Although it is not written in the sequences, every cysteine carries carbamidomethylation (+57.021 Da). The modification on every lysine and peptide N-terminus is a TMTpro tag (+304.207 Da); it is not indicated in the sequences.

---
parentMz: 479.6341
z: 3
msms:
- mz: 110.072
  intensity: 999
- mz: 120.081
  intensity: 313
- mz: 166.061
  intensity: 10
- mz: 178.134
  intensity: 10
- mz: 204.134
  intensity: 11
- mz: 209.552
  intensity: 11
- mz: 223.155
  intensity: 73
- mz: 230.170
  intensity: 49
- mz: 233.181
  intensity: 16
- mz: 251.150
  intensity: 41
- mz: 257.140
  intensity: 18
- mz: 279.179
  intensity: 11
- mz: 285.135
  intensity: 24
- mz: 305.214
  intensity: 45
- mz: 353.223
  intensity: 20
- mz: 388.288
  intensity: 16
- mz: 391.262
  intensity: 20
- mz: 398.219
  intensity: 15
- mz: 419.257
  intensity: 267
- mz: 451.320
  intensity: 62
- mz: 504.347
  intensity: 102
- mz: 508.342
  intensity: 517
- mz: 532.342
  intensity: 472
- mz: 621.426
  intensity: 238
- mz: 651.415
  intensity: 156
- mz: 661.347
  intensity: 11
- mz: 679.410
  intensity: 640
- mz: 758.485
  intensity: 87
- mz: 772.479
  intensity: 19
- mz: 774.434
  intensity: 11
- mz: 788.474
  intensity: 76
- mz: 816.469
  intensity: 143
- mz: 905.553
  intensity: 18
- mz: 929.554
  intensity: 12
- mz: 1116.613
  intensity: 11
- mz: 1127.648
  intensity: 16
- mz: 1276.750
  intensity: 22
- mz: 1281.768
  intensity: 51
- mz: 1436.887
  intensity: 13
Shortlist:
1. NLFHIGK	99%
Chemical formula: C55[13C]14H111N13[15N]4O15
Theoretical neutral mass: 1435.8797 Da
Error: +0.6 ppm
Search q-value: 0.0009
Protein: carnitine O-palmitoyltransferase (CPT1A, A0A9F2NW65)
Position in protein: 760-766
Species: Python bivittatus
Precursor neutral mass: 1435.880 Da
Order not shown by the fragments: none
Annotation:
110.07  imm. H
679.41  b3
508.34  y2
532.34  b2
120.08  imm. F
419.26  b1
621.43  y3
651.42  a3
816.47  b4
504.35  a2
758.49  y4
788.47  a4
223.16  int(HI-CO)
451.32  y1
305.21  whole tag
251.15  int(HI)
285.14  int(FH)
391.26  a1
257.14  int(FH-CO)
905.55  y5
398.22  int(LFH)
1436.89  precursor
929.55  b5

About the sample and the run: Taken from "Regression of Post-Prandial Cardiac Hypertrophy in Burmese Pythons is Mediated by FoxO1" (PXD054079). The sample was sourced from Python bivittatus. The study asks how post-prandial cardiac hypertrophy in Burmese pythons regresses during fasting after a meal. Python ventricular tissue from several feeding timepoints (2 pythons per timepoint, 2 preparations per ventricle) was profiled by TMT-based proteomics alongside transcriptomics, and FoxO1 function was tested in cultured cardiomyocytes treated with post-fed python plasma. Digest: trypsin. The instrument used was Q Exactive HF-X. Fragments with a clear isotope pattern were recalculated as singly charged ions.